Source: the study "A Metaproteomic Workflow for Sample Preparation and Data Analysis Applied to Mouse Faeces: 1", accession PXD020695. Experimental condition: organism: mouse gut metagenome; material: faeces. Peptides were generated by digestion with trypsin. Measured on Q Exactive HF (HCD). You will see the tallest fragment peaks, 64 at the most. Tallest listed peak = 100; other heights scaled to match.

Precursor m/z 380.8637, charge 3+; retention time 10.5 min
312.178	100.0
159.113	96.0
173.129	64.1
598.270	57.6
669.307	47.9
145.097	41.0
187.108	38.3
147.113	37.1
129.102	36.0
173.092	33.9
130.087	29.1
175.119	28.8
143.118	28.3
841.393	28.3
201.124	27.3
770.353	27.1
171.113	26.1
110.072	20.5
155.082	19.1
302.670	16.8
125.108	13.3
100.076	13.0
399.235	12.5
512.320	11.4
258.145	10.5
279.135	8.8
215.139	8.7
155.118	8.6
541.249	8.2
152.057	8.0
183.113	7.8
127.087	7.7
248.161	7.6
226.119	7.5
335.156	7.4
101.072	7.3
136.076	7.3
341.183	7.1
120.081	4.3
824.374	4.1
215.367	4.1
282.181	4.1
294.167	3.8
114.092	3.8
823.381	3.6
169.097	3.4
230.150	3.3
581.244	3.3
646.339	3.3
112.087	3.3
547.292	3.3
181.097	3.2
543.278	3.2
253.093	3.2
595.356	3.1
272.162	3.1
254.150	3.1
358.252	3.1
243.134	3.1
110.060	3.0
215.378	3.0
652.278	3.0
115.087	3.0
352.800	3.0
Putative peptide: ISVATAGNDHR (99%)
Matched intensity: 71%
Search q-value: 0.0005
Neutral mass: 1139.569 Da
Ions assigned: 110.072 [imm(H)] | 112.087 [imm(R-NH3)] | 143.118 [int(VA-CO)] | 145.097 [int(AT-CO)] | 155.082 [int(AT-H2O)] | 159.113 [int(SV-CO)] | 169.097 [int(SV-H2O)] | 171.113 [int(VA)] | 173.092 [int(AT)] | 173.129 [a(2)] | 175.119 [y(1)] | 183.113 [b(2)-H2O] | 187.108 [int(SV)] | 201.124 [b(2)] | 253.093 [int(DH)] | 254.150 [int(VAT-H2O)] | 258.145 [int(SVA)] | 272.162 [int(VAT)] | 282.181 [b(3)-H2O] | 294.167 [y(2)-H2O] | 312.178 [y(2)] | 335.156 [y(6) 2+] | 541.249 [y(4)] | 581.244 [y(5)-NH3] | 598.270 [y(5)] | 652.278 [y(6)-NH3] | 669.307 [y(6)] | 770.353 [y(7)] | 823.381 [y(8)-H2O] | 841.393 [y(8)]